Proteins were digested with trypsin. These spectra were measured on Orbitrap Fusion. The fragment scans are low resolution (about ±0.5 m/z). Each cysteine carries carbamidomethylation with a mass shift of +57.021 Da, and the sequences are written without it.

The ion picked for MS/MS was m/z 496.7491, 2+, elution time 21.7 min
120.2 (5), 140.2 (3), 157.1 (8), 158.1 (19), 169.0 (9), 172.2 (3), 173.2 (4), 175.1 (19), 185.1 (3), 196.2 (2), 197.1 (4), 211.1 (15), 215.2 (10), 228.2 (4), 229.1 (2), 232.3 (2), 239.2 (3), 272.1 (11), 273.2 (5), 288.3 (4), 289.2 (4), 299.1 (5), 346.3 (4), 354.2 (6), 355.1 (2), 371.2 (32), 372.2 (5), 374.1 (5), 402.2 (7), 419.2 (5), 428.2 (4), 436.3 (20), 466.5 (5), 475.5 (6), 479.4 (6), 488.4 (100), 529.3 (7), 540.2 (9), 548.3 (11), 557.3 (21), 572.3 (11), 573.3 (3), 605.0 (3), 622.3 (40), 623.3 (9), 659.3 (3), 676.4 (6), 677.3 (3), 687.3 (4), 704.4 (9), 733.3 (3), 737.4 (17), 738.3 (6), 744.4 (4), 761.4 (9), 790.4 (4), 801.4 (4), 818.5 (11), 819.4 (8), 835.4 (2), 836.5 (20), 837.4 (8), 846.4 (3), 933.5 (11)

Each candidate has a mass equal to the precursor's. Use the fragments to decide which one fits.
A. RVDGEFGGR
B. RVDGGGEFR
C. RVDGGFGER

Option A, RVDGEFGGR. b and y ions matched: 13 for A, 8 for B and 7 for C.

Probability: 0.99
Annotation: {"imm. F": 120.2, "y1-H2O": 157.1, "y1-NH3": 158.1, "y1": 175.1, "y2-NH3": 215.2, "a2": 228.2, "y2": 232.3, "b2-NH3": 239.2, "y3-NH3": 272.1, "y3": 289.2, "b3-NH3": 354.2, "b3": 371.2, "b3 iso1": 372.2, "b4": 428.2, "y4": 436.3, "a5": 529.3, "b5-NH3": 540.2, "y5-NH3": 548.3, "b5": 557.3, "y6": 622.3, "y6 iso1": 623.3, "a6": 676.4, "b6-NH3": 687.3, "b6": 704.4, "y7": 737.4, "y7 iso1": 738.3, "b7-NH3": 744.4, "b7": 761.4, "a8": 790.4, "b8-NH3": 801.4, "b8": 818.5, "y8": 836.5, "y8 iso1": 837.4}